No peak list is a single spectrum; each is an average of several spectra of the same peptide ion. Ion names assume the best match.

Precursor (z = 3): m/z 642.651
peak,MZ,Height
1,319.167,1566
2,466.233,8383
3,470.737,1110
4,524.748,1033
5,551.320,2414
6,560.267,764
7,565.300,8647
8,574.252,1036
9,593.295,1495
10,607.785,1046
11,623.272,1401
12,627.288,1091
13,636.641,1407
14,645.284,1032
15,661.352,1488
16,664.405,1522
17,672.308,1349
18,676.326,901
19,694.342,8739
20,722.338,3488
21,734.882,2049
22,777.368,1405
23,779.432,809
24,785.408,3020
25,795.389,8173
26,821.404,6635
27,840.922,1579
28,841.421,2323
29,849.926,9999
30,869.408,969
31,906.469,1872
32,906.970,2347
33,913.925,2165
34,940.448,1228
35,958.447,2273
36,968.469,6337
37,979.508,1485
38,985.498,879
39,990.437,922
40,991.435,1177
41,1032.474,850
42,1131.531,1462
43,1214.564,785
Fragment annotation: [(319.167, "y3"), (466.233, "y4"), (565.300, "y5"), (694.342, "y6"), (795.389, "y7"), (958.447, "y8"), (913.925, "y16(2+)"), (593.295, "b6"), (722.338, "b7"), (821.404, "b8"), (968.469, "b9"), (1131.531, "b10"), (676.326, "y6-H2O"), (1214.564, "b11-H2O"), (607.785, "b11-H2O(2+)"), (672.308, "b12-H2O(2+)"), (636.641, "parent-H2O(3+)")]
First choice: VGEVAHEVFYTEVFSGR (very high, 99%)
PTMs: none
Cleavages seen: 10 of 16
Residues the ladder does not order: G2-H6, S15-R17

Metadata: The sample was taken from Zea mays. Frag. method: CID.